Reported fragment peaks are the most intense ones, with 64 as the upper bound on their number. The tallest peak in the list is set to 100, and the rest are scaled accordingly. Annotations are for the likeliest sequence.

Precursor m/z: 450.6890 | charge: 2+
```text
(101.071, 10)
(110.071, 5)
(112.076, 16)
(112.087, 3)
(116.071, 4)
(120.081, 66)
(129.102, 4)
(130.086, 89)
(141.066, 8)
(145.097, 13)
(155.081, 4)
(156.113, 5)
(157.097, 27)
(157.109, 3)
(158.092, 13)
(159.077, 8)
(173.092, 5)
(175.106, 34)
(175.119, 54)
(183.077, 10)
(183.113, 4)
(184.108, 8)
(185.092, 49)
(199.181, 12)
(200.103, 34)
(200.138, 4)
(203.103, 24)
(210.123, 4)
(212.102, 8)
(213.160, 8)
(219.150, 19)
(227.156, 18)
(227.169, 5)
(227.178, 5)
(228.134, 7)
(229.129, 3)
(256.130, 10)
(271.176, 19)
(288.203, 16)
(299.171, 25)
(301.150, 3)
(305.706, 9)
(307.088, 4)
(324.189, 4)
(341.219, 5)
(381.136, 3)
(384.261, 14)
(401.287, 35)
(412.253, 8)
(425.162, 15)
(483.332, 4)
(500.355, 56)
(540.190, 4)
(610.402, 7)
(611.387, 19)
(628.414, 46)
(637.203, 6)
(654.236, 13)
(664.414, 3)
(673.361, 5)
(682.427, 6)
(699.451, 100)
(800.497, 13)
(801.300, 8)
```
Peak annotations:
175.119	y1
425.162	y3
540.190	y4
654.236	y5
801.300	y6
157.109	y1-H2O
158.092	y1-NH3
307.088	y2-NH3
637.203	y5-NH3
219.150	a2
112.087	imm R-NH3
120.081	imm F
Peptide matches:
1. VFNDTC(mmts)R - almost certain
PTMs: methylthio (MMTS) blocking on C6
Molecular formula: C36H57N11O12S2
Calculated mass: 899.3630 Da
Matched intensity: 20%
Backbone bonds with an ion: 5 of 6
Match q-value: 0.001
Protein match: Leucine-rich PPR motif-containing protein, mitochondrial (LRPPRC, P42704)
Order not shown by the fragments: T5-C6

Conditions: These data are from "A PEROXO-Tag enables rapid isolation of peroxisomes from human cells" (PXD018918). In terms of species, the sample is from Homo sapiens. Recorded for this sample: strain: HEK293T; material: whole-cell lysate; extract: none (whole-cell digest); pool: Control-PEROXO and HA-PEROXO cells combined, high pH fractionated. Proteins were cut into peptides with trypsin. Note that the instrument was Q Exactive HF-X.